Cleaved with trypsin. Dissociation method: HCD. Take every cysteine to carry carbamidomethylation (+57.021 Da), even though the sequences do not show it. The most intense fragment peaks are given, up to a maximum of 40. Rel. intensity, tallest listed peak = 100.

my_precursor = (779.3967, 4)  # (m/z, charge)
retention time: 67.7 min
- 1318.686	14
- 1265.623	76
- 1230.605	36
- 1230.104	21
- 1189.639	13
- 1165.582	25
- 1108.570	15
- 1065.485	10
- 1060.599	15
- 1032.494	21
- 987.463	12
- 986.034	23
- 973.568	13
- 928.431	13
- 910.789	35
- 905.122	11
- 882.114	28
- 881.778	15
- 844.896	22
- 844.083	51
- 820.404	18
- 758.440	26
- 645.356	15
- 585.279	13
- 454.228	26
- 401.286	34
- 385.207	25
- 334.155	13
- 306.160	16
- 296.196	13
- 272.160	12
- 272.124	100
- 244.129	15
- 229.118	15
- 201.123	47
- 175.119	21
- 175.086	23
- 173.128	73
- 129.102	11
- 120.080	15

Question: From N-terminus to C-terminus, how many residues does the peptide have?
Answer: Length: 26 residues.

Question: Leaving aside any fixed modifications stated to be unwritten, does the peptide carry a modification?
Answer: Yes. Modification(s): carbamylation on the N-terminus.

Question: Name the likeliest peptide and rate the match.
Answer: [Carbamyl]-DIISIAEDEDLRVHFEESSKLEDLLR
Estimated probability: 99%
Alternative assignments: nothing close

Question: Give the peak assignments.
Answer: 175.119 y1 | 401.286 y3 | 645.356 y5 | 758.440 y6 | 973.568 y8 | 1060.599 y9 | 1189.639 y10 | 1318.686 y11 | 986.034 y16++ | 1165.582 y19++ | 1230.104 y20++ | 820.404 y20+++ | 1265.623 y21++ | 844.083 y21+++ | 881.778 y22+++ | 910.789 y23+++ | 272.124 b2 | 385.207 b3 | 454.228 b4-H2O | 244.129 a2 | 173.128 internal IS-CO | 201.123 internal IS | 229.118 internal DL | 272.160 internal SIA | 120.080 Imm-F | 882.114 y22+++ 13C | 1230.605 y20++ 13C

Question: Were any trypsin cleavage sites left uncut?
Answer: 2 skipped, after R12 and K20.